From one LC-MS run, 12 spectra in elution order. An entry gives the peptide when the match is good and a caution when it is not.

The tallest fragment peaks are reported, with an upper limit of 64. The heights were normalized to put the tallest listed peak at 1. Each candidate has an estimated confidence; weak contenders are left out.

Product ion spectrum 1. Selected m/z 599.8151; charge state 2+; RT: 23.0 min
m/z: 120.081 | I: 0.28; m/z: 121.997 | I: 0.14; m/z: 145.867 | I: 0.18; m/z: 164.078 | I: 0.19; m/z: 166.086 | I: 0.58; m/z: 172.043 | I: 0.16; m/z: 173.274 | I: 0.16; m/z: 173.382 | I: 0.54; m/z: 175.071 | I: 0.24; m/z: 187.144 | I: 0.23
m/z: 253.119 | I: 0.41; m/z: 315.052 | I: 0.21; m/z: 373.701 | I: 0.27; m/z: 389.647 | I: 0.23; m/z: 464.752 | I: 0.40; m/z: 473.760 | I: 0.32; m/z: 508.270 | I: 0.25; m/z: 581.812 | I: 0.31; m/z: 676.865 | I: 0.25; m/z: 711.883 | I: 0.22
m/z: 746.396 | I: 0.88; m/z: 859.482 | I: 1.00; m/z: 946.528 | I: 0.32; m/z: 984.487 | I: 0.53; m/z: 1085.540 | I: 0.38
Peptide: ITTGHHVISSF
Confidence: 99%
Peaks accounted for: 166.086 -> y1+ | 253.119 -> y2+ | 984.487 -> y9+ | 1085.540 -> y10+ | 746.396 -> b7+ | 373.701 -> b7++ | 859.482 -> b8+ | 473.760 -> b9++ | 464.752 -> b9-H2O++ | 508.270 -> b10-H2O++ | 187.144 -> a2+ | 175.071 -> int SS | 120.081 -> immonium F

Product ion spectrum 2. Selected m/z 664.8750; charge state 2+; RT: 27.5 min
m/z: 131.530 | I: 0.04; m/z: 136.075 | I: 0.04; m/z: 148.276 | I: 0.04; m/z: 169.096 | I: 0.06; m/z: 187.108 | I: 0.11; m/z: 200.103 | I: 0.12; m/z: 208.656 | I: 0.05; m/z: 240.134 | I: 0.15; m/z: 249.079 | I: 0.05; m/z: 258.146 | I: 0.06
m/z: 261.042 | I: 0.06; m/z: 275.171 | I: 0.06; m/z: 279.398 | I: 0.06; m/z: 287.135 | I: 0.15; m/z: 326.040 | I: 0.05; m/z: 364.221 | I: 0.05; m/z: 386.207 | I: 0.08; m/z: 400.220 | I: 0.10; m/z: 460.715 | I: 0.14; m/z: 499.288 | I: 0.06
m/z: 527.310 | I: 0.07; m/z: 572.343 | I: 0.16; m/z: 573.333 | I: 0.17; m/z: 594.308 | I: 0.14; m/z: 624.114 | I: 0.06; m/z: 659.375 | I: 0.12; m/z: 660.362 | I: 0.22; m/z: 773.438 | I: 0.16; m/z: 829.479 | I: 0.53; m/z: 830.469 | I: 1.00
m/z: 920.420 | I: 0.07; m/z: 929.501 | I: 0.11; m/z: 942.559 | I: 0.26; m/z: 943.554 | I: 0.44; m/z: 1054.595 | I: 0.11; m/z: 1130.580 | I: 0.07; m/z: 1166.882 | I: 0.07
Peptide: VSAQLGLSPQ(deam)TVK
Confidence: 90%
Peaks accounted for: 573.333 -> y5+ | 660.362 -> y6+ | 773.438 -> y7+ | 830.469 -> y8+ | 943.554 -> y9+ | 187.108 -> b2+ | 258.146 -> b3+ | 386.207 -> b4+ | 499.288 -> b5+ | 1054.595 -> y10-NH3+ | 527.310 -> y10-H2O++ | 169.096 -> b2-H2O+ | 240.134 -> b3-H2O+ | 200.103 -> int AQ | 287.135 -> int SAQ | 400.220 -> int SAQL

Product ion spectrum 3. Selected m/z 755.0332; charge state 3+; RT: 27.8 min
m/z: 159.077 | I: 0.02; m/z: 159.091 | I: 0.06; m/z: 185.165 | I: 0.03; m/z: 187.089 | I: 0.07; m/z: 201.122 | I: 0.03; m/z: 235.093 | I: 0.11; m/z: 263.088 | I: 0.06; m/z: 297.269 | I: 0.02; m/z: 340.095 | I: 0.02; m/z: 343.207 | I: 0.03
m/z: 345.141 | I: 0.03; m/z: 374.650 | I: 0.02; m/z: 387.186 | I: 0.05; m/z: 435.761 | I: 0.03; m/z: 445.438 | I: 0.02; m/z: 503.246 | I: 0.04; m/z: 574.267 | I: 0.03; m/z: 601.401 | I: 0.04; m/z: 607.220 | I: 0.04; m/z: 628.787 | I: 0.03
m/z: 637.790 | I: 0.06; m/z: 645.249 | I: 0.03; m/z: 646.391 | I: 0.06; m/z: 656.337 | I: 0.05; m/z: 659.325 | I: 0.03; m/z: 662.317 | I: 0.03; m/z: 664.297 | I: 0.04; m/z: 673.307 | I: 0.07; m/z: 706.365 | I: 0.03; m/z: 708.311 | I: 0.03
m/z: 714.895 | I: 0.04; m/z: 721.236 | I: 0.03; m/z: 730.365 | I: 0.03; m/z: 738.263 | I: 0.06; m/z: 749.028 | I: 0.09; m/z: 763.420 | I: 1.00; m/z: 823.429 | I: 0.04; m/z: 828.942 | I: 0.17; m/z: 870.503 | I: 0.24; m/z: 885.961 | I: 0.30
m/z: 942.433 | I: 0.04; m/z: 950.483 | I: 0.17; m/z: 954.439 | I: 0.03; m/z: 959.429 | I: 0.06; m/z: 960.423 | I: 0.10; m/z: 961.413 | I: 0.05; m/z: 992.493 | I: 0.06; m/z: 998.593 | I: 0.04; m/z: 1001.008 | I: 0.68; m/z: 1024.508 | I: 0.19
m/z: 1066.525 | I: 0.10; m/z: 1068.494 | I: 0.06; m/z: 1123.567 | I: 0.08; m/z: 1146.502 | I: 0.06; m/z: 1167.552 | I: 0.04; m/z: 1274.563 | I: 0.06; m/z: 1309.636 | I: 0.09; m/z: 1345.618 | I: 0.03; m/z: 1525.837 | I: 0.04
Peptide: MMTENMPSGSAQKPGDVLITR
Confidence: 99%
Peaks accounted for: 601.401 -> y5+ | 870.503 -> y8+ | 435.761 -> y8++ | 998.593 -> y9+ | 714.895 -> y14++ | 1525.837 -> y15+ | 763.420 -> y15++ | 828.942 -> y16++ | 885.961 -> y17++ | 950.483 -> y18++ | 1001.008 -> y19++ | 1066.525 -> y20++ | 263.088 -> b2+ | 607.220 -> b5+ | 738.263 -> b6+ | 992.493 -> y19-NH3++ | 721.236 -> b6-NH3+ | 235.093 -> a2+ | 749.028 -> precursor-H2O+++ | 159.077 -> int SA | 345.141 -> int TEN

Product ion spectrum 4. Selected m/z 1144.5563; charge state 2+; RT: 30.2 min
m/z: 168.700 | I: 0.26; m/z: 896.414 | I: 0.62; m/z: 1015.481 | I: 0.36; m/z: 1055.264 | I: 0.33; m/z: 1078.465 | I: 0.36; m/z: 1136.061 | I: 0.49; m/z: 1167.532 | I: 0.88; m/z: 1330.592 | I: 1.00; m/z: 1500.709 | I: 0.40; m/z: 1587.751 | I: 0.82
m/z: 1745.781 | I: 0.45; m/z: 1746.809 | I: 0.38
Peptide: IINTTSASGIYGN(deam)VGQ(deam)SNYGAAK
Confidence: 50%
Close rivals: IINTTSASGIYGN(deam)VGQSN(deam)YGAAK (40%)
Same sequence; the site is what is uncertain.
Peaks accounted for for the leading candidate: 896.414 -> y9+ | 1167.532 -> y12+ | 1330.592 -> y13+ | 1500.709 -> y15+ | 1587.751 -> y16+ | 1745.781 -> y18+ | 1136.061 -> precursor-NH3++

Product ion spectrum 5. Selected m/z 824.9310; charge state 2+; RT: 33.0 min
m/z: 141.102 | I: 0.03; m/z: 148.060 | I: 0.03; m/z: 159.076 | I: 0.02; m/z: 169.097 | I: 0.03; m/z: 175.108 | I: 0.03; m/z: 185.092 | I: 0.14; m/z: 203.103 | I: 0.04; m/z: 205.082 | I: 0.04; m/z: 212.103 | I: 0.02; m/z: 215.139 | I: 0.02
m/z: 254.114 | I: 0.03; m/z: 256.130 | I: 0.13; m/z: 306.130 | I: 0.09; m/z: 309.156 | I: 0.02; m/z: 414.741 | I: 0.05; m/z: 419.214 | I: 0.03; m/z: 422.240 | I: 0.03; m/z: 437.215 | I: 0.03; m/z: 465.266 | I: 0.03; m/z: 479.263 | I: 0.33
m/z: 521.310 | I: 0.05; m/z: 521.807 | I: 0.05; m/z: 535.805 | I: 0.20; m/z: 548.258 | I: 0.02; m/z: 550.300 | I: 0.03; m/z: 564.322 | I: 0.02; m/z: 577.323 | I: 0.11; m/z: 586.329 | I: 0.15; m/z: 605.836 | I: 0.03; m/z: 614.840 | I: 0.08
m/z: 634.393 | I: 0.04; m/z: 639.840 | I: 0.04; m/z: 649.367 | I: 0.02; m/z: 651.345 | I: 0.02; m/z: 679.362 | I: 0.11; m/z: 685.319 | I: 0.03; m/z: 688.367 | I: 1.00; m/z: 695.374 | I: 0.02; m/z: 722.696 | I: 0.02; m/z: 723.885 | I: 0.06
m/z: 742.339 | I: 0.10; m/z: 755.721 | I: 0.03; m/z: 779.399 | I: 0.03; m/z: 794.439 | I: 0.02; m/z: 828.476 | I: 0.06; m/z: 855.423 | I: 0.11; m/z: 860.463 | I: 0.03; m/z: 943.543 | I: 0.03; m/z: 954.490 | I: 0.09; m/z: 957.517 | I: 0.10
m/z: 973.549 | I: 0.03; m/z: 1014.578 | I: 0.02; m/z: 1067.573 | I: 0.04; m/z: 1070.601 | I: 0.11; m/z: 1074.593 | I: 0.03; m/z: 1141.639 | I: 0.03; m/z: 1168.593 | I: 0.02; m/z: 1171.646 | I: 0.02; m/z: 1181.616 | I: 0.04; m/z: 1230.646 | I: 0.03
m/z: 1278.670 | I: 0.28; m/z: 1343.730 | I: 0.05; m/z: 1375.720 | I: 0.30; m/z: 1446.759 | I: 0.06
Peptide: TTAPPNLVLGHEITGE
Confidence: 99%
Peaks accounted for: 148.060 -> y1+ | 205.082 -> y2+ | 306.130 -> y3+ | 419.214 -> y4+ | 548.258 -> y5+ | 685.319 -> y6+ | 742.339 -> y7+ | 855.423 -> y8+ | 954.490 -> y9+ | 1067.573 -> y10+ | 1181.616 -> y11+ | 1278.670 -> y12+ | 639.840 -> y12++ | 1375.720 -> y13+ | 688.367 -> y13++ | 1446.759 -> y14+ | 723.885 -> y14++ | 203.103 -> b2+ | 695.374 -> b7+ | 794.439 -> b8+ | 1230.646 -> b12+ | 1343.730 -> b13+ | 679.362 -> y13-H2O++ | 185.092 -> b2-H2O+ | 256.130 -> b3-H2O+ | 175.108 -> a2+ | 141.102 -> int AP-CO | 159.076 -> int TG | 169.097 -> int AP | 212.103 -> int PN | 215.139 -> int IT | 309.156 -> int PPN | 422.240 -> int PPNL | 437.215 -> int LGHE | 521.310 -> int PPNLV | 634.393 -> int PPNLVL

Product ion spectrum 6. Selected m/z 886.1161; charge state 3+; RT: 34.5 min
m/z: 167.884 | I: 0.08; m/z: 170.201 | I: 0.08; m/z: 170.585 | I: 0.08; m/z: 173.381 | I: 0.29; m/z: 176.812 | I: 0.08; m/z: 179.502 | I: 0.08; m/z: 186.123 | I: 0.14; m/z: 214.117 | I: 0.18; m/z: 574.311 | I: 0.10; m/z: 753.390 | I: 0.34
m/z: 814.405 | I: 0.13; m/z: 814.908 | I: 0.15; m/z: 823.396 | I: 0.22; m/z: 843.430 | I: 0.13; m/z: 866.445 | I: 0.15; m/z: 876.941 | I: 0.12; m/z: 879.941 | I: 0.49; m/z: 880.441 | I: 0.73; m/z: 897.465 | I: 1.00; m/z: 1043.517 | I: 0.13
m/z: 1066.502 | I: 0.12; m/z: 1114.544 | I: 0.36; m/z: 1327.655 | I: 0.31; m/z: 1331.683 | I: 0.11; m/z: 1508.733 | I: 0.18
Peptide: GAGPDKDYVYLDLTHLPPEQIDAK with an M+1 precursor
Confidence: 60%
Peaks accounted for: 574.311 -> y5+ | 897.465 -> y8+ | 1066.502 -> b10+ | 1508.733 -> b14+ | 823.396 -> b15++ | 879.941 -> b16++ | 880.441 -> y8-NH3+ | 814.405 -> b15-H2O++ | 814.908 -> b15-H2O++ 13C

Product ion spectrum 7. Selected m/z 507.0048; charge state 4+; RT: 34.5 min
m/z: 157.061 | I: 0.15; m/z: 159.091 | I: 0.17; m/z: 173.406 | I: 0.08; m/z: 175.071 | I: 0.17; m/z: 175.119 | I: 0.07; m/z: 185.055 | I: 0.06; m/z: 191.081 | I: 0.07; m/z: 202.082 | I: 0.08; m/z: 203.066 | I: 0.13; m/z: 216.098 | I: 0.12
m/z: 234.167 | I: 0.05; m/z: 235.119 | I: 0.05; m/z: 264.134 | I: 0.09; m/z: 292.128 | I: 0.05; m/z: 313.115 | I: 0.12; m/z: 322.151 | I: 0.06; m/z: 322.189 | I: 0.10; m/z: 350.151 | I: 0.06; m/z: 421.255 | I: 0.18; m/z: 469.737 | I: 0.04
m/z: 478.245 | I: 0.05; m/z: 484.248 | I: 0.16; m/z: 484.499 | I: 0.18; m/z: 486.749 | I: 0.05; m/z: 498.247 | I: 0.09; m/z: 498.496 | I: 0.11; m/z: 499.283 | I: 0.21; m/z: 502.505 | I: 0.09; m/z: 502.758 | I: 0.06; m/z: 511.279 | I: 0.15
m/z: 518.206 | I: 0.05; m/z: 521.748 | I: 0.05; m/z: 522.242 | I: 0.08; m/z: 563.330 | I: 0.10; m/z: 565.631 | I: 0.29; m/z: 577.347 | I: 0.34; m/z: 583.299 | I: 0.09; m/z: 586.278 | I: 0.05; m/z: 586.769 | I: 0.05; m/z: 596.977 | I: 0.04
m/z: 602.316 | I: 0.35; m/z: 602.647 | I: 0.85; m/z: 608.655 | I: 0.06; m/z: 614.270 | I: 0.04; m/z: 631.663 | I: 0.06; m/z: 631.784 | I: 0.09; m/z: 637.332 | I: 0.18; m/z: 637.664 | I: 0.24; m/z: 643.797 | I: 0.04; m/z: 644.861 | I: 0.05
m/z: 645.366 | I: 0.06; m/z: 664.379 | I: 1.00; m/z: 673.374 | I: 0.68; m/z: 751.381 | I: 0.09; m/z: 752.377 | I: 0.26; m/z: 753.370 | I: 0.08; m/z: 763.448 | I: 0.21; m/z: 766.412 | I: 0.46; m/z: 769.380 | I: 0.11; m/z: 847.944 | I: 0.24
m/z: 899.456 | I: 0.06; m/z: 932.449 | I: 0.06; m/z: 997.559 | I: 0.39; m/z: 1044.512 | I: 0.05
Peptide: N(deam)SQYWGYKPHVSGVVFR
Confidence: 60%
Close rivals: NSQ(deam)YWGYKPHVSGVVFR (40%)
Same sequence; the site is what is uncertain.
Peaks accounted for for the leading candidate: 175.119 -> y1+ | 322.189 -> y2+ | 421.255 -> y3+ | 577.347 -> y5+ | 664.379 -> y6+ | 763.448 -> y7+ | 997.559 -> y9+ | 499.283 -> y9++ | 563.330 -> y10++ | 644.861 -> y11++ | 673.374 -> y12++ | 766.412 -> y13++ | 511.279 -> y13+++ | 847.944 -> y14++ | 565.631 -> y14+++ | 637.332 -> y16+++ | 478.245 -> y16++++ | 203.066 -> b2+ | 631.784 -> b10++ | 185.055 -> b2-H2O+ | 313.115 -> b3-H2O+ | 175.071 -> a2+ | 502.505 -> precursor-H2O++++ | 216.098 -> int SQ | 235.119 -> int PH | 264.134 -> int QY-CO | 292.128 -> int QY | 350.151 -> int YW | 159.091 -> immonium W | 502.758 -> precursor-H2O++++ 13C | 637.664 -> y16+++ 13C | 645.366 -> y11++ 13C

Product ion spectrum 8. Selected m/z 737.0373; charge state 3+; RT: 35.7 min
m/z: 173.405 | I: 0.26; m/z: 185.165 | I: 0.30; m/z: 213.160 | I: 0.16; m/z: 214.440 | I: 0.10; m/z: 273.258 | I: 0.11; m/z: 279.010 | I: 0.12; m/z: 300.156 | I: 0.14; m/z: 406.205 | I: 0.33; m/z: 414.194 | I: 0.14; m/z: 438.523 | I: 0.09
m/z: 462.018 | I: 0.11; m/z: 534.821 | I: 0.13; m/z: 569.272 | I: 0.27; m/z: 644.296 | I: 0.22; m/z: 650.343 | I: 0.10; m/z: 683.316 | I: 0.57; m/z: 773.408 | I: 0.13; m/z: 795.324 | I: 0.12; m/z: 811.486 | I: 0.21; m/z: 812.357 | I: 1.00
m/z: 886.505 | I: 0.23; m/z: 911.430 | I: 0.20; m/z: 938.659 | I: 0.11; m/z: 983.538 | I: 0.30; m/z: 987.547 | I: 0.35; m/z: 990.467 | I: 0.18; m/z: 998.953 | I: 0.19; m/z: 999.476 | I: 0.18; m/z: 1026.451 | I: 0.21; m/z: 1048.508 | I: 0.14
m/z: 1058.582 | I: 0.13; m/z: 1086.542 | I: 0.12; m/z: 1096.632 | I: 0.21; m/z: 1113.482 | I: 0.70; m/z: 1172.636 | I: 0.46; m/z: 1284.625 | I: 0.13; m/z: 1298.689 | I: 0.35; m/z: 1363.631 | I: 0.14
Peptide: LVEDKLIDGISDVQ(deam)NYSSGR
Confidence: 95%
Peaks accounted for: 406.205 -> y4+ | 569.272 -> y5+ | 683.316 -> y6+ | 812.357 -> y7+ | 911.430 -> y8+ | 1026.451 -> y9+ | 1113.482 -> y10+ | 1048.508 -> y19++ | 213.160 -> b2+ | 811.486 -> b7+ | 983.538 -> b9+ | 1096.632 -> b10+ | 1298.689 -> b12+ | 795.324 -> y7-NH3+ | 990.467 -> y18-NH3++ | 185.165 -> a2+

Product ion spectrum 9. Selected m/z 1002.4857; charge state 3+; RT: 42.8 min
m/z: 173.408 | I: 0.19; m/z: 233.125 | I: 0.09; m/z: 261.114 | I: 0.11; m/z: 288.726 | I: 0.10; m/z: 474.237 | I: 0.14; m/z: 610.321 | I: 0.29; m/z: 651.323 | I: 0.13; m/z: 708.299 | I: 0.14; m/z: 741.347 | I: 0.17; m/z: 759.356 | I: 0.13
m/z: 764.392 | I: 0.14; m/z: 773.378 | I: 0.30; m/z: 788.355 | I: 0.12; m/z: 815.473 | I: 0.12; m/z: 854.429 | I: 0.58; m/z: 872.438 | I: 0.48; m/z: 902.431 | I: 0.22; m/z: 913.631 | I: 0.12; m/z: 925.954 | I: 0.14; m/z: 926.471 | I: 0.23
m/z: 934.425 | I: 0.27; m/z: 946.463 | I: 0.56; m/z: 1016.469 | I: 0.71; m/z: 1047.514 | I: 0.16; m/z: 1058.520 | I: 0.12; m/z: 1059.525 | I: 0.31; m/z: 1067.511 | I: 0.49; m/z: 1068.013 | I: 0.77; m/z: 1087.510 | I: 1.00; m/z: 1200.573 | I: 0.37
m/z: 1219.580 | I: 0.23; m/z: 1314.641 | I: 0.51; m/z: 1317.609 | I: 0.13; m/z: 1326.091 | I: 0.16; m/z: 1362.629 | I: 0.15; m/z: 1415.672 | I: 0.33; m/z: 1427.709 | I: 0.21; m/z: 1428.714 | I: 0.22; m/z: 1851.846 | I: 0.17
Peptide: GLIDGTDTVPADPYYLNLANEYSYNVK
Confidence: 90%
Peaks accounted for: 610.321 -> y5+ | 902.431 -> y7+ | 1016.469 -> y8+ | 1087.510 -> y9+ | 1314.641 -> y11+ | 1427.709 -> y12+ | 925.954 -> y15++ | 1067.511 -> y18++ | 773.378 -> b8+ | 872.438 -> b9+ | 1415.672 -> b14+ | 1058.520 -> y18-H2O++ | 854.429 -> b9-H2O+ | 1068.013 -> y18++ 13C | 1428.714 -> y12+ 13C

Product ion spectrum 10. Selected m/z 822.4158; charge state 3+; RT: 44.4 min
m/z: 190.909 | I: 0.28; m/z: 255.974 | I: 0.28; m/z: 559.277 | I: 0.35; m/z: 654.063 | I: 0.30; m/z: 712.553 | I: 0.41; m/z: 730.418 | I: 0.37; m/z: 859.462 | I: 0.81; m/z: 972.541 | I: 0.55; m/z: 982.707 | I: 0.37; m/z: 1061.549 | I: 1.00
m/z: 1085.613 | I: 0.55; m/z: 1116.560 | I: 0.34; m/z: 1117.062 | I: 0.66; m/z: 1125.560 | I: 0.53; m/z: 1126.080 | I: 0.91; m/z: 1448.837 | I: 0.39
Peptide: SQQDN(deam)EQWHLLILEELIAER
Confidence: 75%
Close rivals: SQQDNEQ(deam)WHLLILEELIAER (15%)
Peaks accounted for for the leading candidate: 730.418 -> y6+ | 859.462 -> y7+ | 972.541 -> y8+ | 1085.613 -> y9+ | 1448.837 -> y12+ | 1061.549 -> y17++ | 1125.560 -> y18++ | 1116.560 -> y18-H2O++ | 1117.062 -> y18-NH3++

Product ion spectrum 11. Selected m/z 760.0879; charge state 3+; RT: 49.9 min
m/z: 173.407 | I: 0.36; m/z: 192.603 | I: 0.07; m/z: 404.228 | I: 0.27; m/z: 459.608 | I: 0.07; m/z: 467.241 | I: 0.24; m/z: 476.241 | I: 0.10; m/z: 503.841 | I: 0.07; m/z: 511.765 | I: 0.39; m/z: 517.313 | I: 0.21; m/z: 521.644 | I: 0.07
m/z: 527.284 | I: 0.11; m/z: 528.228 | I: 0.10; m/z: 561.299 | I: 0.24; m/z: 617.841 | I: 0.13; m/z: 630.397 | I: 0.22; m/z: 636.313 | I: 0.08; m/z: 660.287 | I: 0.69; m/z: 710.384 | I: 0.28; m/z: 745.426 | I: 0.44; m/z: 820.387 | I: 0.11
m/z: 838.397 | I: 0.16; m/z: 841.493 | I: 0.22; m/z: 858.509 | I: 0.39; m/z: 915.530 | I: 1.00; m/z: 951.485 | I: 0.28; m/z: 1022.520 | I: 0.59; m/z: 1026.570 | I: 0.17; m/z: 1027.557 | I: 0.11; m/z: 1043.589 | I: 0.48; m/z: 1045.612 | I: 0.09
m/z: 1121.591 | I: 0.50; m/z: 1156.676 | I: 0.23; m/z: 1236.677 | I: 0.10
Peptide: VPSTPGDPSIAVLQGIDLITQR with an M+1 precursor
Confidence: 98%
Peaks accounted for: 404.228 -> y3+ | 517.313 -> y4+ | 630.397 -> y5+ | 745.426 -> y6+ | 858.509 -> y7+ | 915.530 -> y8+ | 1043.589 -> y9+ | 1156.676 -> y10+ | 838.397 -> b9+ | 951.485 -> b10+ | 1022.520 -> b11+ | 1121.591 -> b12+ | 1026.570 -> y9-NH3+ | 820.387 -> b9-H2O+

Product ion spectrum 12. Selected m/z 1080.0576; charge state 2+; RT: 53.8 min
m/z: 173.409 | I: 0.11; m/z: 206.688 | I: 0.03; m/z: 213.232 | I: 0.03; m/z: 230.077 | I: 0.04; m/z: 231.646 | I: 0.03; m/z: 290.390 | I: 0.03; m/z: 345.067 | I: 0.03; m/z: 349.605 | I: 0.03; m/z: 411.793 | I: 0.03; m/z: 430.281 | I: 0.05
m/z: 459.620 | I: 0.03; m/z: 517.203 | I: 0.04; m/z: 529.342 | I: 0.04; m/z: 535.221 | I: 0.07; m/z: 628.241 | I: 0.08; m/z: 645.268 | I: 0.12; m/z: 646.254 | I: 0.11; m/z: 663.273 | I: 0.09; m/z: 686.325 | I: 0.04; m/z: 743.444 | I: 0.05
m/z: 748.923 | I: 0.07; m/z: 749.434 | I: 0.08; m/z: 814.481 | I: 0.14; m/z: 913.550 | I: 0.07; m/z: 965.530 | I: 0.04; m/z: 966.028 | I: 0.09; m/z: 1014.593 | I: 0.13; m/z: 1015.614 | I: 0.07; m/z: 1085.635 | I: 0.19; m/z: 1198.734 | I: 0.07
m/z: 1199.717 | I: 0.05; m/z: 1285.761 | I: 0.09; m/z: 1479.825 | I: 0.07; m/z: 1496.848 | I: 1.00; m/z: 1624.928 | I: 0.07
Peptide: NN(deam)FGTQPNSLATVADVVAALR
Confidence: 55%
Close rivals: N(deam)NFGTQPNSLATVADVVAALR (45%)
Same sequence; the site is what is uncertain.
Peaks accounted for for the leading candidate: 430.281 -> y4+ | 529.342 -> y5+ | 743.444 -> y7+ | 814.481 -> y8+ | 913.550 -> y9+ | 1014.593 -> y10+ | 1085.635 -> y11+ | 1198.734 -> y12+ | 1285.761 -> y13+ | 1496.848 -> y15+ | 748.923 -> y15++ | 1624.928 -> y16+ | 965.530 -> y19++ | 230.077 -> b2+ | 535.221 -> b5+ | 663.273 -> b6+ | 1479.825 -> y15-NH3+ | 517.203 -> b5-H2O+ | 645.268 -> b6-H2O+ | 646.254 -> b6-NH3+

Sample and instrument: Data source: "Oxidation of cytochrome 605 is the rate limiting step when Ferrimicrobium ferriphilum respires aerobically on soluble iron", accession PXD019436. Organism of origin: Ferrimicrobium acidiphilum DSM 19497. The study asks which respiratory proteins let the acidophilic actinobacterium Ferrimicrobium acidiphilum oxidise extracellular ferrous iron, combining in situ absorbance kinetics on intact cells with genomic and proteomic analysis. For the proteome, a single cell pellet was digested and fractionated offline into 12 fractions, each analysed by LC-MS/MS. Peptides were produced with trypsin as the protease. For these measurements the instrument was Orbitrap Fusion and fragmentation was done by HCD.